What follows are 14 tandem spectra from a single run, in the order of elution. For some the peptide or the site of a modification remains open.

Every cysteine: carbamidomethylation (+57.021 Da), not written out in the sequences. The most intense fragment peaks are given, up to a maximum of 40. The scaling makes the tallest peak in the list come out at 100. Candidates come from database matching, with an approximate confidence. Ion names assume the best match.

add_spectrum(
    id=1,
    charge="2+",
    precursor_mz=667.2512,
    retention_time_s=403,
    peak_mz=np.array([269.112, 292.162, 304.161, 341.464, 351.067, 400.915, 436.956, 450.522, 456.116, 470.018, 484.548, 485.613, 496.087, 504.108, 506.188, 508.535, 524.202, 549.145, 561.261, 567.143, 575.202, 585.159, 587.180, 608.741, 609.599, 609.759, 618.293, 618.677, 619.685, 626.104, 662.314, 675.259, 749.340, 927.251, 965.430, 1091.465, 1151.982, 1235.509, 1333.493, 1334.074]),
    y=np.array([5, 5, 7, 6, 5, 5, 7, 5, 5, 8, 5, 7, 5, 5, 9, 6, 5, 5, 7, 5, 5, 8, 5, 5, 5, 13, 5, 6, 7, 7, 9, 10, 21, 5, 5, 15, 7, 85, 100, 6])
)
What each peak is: y2 304.161 | y5 561.261 | y6 662.314 | y7 749.340 | y9 965.430 | b5 456.116 | b6 585.159 | y11-H3PO4 1091.465 | b4-H2O 351.067 | b6-H2O 567.143 | b8-H3PO4 675.259 | p 1333.493
First choice: SGS[+79.9663]GSESTGAEER 60%; SGSGS[+79.9663]ESTGAEER 25%; S[+79.9663]GSGSESTGAEER 15%
The doubt is over which residue is modified.

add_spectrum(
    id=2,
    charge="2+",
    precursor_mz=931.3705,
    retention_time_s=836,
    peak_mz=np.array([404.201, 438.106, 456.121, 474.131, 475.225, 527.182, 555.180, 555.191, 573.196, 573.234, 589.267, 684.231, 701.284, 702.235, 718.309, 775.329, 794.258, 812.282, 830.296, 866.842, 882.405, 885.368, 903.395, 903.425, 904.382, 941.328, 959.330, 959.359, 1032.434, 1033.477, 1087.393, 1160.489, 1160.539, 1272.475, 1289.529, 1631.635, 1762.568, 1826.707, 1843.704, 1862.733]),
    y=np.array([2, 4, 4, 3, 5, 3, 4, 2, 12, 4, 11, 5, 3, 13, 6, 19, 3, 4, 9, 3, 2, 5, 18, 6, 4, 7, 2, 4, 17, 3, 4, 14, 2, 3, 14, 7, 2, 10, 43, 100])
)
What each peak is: y4 475.225 | y5 589.267 | y6 718.309 | y7 775.329 | y8 903.395 | y9 1032.434 | y10 1160.489 | y11 1289.529 | y13 1631.635 | y14++ 866.842 | b3 474.131 | b4 573.196 | b5 702.235 | b6 830.296 | b7 959.330 | b8 1087.393 | y6-NH3 701.284 | y8-H2O 885.368 | b3-H2O 456.121 | b4-H2O 555.180 | b5-H2O 684.231 | b6-H2O 812.282 | b7-H2O 941.328
First choice: ETY[+79.9663]VEQEQGENANDR 99%
Modifications: phosphorylation on Y3 | Theoretical neutral mass: 1860.7163 Da

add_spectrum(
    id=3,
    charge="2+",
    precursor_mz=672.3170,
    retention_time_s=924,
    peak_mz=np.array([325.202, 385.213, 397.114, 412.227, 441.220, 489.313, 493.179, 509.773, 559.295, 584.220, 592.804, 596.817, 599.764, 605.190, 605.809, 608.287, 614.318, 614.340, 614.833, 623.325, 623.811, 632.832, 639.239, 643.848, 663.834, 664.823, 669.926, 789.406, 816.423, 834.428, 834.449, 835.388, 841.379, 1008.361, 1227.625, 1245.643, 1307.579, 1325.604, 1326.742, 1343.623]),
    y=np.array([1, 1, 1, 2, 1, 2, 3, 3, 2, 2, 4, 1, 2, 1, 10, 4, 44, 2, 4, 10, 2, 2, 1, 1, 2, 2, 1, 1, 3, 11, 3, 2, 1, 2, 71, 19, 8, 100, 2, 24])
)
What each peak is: y4 489.313 | y7 834.428 | y10++ 608.287 | b3 397.114 | b5 639.239 | y7-H2O 816.423 | y10-H3PO4++ 559.295 | y10-NH3++ 599.764 | b4-H3PO4 412.227 | b4-NH3 493.179 | p-H3PO4++ 623.325 | p 1343.623
First choice: QT[+79.9663]SIETDRVSK 55%; QTS[+79.9663]IETDRVSK 35%
The doubt is over which residue is modified.

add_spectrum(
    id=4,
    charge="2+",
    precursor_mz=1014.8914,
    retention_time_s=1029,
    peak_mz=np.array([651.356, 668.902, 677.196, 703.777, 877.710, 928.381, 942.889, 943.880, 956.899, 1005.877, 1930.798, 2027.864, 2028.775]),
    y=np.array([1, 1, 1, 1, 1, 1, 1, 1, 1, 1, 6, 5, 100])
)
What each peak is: y6 651.356 | p-H2O++ 1005.877 | p 2028.775
First choice: GY[+79.9663]TSDSEVY[+79.9663]TDHGRPGK 15%; GYTS[+79.9663]DSEVY[+79.9663]TDHGRPGK 5%; GY[+79.9663]TS[+79.9663]DSEVYTDHGRPGK 5%; GY[+79.9663]TSDSEVYT[+79.9663]DHGRPGK 5%
The doubt is over which residue is modified.

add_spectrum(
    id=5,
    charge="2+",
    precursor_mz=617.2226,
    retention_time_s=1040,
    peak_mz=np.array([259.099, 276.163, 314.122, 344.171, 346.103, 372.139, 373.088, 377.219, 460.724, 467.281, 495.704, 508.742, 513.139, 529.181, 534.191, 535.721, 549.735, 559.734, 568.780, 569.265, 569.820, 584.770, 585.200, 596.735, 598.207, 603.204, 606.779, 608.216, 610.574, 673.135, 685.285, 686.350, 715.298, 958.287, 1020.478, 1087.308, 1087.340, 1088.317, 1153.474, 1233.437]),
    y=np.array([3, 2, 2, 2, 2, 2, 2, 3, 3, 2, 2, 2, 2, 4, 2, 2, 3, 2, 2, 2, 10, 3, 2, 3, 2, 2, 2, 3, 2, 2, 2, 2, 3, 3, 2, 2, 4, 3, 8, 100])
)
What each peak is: y6++ 495.704 | b3 529.181 | b5 958.287 | b6 1087.340 | a2 372.139 | p-H2O++ 608.216 | p 1233.437
First choice: Y[+79.9663]REWY[+79.9663]EK 90%
Modifications: phosphorylation on Y1 and phosphorylation on Y5 | Theoretical neutral mass: 1232.4305 Da

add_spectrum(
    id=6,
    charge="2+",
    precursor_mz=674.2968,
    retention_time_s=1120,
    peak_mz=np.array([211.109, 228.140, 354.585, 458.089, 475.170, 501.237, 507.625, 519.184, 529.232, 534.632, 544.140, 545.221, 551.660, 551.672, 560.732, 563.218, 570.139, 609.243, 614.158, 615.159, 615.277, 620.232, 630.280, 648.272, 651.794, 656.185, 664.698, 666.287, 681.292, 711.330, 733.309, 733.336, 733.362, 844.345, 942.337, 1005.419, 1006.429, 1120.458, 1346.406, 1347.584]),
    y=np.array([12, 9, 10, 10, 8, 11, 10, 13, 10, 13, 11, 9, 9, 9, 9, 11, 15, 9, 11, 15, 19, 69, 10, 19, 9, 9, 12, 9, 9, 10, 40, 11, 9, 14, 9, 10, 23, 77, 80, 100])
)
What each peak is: y3 519.184 | y4 620.232 | y5 733.309 | y8 1005.419 | y9 1120.458 | y9++ 560.732 | b6 615.277 | y6-NH3 844.345 | y10-NH3++ 609.243 | b2-NH3 211.109 | b7-NH3 711.330 | p 1347.584
First choice: LNDGSQITY[+79.9663]EK 99%
Modifications: phosphorylation on Y9 | Theoretical neutral mass: 1346.5755 Da

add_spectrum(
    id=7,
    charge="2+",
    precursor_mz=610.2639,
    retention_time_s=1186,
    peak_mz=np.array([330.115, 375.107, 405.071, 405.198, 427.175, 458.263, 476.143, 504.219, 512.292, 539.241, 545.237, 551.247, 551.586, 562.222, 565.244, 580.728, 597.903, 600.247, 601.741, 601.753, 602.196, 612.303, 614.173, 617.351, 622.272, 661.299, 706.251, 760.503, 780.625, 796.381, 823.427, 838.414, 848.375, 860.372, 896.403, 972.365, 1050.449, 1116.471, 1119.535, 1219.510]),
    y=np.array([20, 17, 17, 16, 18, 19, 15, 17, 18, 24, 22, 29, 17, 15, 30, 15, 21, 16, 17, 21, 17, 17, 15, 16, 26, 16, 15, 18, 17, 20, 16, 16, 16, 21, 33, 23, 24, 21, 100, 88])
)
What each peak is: b7 972.365 | y4-NH3 458.263 | p-NH3++ 601.753 | p 1219.510
First choice: NY[+79.9663]CNIQVTK 35%; NYCNIQVT[+79.9663]K 25%
The doubt is over which residue is modified.

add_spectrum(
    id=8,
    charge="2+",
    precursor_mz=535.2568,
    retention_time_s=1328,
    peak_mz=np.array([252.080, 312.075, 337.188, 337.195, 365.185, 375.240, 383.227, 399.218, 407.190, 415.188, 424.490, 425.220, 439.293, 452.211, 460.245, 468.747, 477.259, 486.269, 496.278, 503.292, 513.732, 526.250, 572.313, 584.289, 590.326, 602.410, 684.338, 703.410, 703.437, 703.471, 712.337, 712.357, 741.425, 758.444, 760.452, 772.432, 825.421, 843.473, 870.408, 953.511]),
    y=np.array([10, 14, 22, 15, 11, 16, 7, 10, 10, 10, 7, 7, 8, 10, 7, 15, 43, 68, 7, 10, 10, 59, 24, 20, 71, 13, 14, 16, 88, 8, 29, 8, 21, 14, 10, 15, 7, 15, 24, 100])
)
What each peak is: y4 503.292 | y5 590.326 | y6 703.410 | y7 870.408 | y5-H2O 572.313 | y7-H3PO4 772.432 | y8-H3PO4 843.473 | b7-H3PO4 684.338 | p-H3PO4++ 486.269 | p-H2O++ 526.250
First choice: QAS[+79.9663]LSQSIR 99%
Modifications: phosphorylation on S3 | Theoretical neutral mass: 1068.4965 Da

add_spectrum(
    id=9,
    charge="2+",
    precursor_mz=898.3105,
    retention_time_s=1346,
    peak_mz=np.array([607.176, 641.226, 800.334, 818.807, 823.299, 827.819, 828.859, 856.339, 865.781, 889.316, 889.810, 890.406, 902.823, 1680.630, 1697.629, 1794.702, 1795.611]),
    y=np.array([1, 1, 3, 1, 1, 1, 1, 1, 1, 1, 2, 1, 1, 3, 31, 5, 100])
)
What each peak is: b5 641.226 | y8-H3PO4 890.406 | p-H2O++ 889.316 | p-NH3++ 889.810 | p 1795.611
First choice: SHWDDS[+79.9663]TSDS[+79.9663]ELEK 20%; SHWDDS[+79.9663]TS[+79.9663]DSELEK 15%; SHWDDS[+79.9663]T[+79.9663]SDSELEK 10%
The doubt is over which residue is modified.

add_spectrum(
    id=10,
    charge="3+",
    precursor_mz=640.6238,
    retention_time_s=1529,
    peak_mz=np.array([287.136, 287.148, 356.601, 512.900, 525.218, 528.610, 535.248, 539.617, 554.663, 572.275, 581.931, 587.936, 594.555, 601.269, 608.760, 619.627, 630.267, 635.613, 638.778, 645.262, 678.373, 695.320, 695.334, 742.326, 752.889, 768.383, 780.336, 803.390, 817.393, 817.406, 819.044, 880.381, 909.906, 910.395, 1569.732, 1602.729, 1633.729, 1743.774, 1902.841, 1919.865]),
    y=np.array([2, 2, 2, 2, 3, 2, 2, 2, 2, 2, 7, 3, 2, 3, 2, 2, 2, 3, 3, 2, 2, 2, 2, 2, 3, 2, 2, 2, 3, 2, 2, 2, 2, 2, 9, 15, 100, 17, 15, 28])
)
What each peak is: y8++ 525.218 | y10++ 638.778 | y11++ 695.320 | y13 1633.729 | y14+++ 587.936 | y15++ 909.906 | b3 287.136 | y5-NH3++ 287.148 | y10-NH3++ 630.267 | y13-CH4SO 1569.732 | y14-H2O 1743.774 | p 1919.865
First choice: TGQPM[+15.9949]INLY[+79.9663]TDRETGK 55%; TGQPM[+15.9949]INLYTDRET[+79.9663]GK 20%; TGQPM[+15.9949]INLYT[+79.9663]DRETGK 15%
The doubt is over which residue is modified.

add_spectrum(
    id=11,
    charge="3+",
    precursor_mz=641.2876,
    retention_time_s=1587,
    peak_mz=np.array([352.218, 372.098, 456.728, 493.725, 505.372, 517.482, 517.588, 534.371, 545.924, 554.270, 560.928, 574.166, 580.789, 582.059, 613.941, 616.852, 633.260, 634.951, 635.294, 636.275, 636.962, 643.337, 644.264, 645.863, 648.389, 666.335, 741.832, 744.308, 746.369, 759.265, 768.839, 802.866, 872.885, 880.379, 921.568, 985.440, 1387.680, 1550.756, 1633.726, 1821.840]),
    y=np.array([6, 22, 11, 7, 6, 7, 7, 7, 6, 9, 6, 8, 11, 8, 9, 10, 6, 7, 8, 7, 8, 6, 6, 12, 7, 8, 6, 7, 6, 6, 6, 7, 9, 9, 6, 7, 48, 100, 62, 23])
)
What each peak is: y6 746.369 | y10++ 580.789 | y13 1387.680 | y14 1550.756 | y14+++ 517.588 | b2 372.098 | y6-H3PO4 648.389 | y12-H3PO4++ 616.852 | b4-H2O 574.166 | p-H2O+++ 635.294
First choice: Y[+79.9663]QYGGLNSGRPVT[+79.9663]PPR 90%
Modifications: phosphorylation on Y1 and phosphorylation on T13 | Theoretical neutral mass: 1920.8285 Da

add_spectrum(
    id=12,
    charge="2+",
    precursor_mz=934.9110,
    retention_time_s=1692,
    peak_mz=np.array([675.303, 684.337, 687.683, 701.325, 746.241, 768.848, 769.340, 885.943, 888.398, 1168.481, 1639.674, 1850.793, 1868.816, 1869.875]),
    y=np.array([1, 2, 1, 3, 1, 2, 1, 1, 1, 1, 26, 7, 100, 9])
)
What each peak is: y5 701.325 | y13 1639.674 | b10 1168.481 | p 1868.816
First choice: TKPPEGY[+79.9663]DTVTLY[+79.9663]PK 35%; TKPPEGYDT[+79.9663]VTLY[+79.9663]PK 15%
The doubt is over which residue is modified.

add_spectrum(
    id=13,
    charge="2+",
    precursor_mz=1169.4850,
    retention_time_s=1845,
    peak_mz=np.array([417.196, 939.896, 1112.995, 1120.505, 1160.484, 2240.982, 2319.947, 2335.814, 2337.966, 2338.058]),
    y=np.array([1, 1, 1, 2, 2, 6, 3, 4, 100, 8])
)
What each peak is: b4 417.196 | p-H3PO4++ 1120.505 | p-H2O++ 1160.484 | p 2337.966
First choice: DTTVISHS[+79.9663]PNTSY[+79.9663]DTALEAR 20%; DTTVISHS[+79.9663]PNTS[+79.9663]YDTALEAR 5%; DTTVISHS[+79.9663]PNTSYDT[+79.9663]ALEAR 5%
The doubt is over which residue is modified.

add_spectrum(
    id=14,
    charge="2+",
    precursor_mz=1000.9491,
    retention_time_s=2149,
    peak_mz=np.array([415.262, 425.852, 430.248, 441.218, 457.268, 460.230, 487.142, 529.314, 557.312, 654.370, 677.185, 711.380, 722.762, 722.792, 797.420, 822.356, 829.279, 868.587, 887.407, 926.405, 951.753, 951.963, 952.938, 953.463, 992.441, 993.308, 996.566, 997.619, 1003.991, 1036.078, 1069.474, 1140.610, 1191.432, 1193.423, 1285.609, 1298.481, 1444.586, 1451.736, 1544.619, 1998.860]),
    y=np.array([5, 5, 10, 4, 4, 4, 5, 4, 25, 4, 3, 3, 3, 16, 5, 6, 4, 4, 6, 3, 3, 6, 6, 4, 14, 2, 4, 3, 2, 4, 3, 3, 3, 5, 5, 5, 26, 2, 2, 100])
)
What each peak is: y9 1191.432 | y12 1444.586 | y12++ 722.792 | b5 557.312 | b6 654.370 | b4-NH3 441.218 | a5 529.314 | p-H3PO4++ 951.963 | p-NH3++ 992.441
First choice: QVMVVPVGPTCDEY[+79.9663]AQK 35%; QVMVVPVGPT[+79.9663]CDEYAQK 25%
The doubt is over which residue is modified.

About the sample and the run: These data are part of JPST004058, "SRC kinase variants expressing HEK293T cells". Sample source (organism): Homo sapiens. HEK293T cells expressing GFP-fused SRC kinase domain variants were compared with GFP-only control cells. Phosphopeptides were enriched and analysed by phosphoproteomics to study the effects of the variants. Sample conditions: strain: HEK293T; material: cell lysate; extract: TiO2 phosphopeptide enrichment. Proteolytic enzyme: trypsin.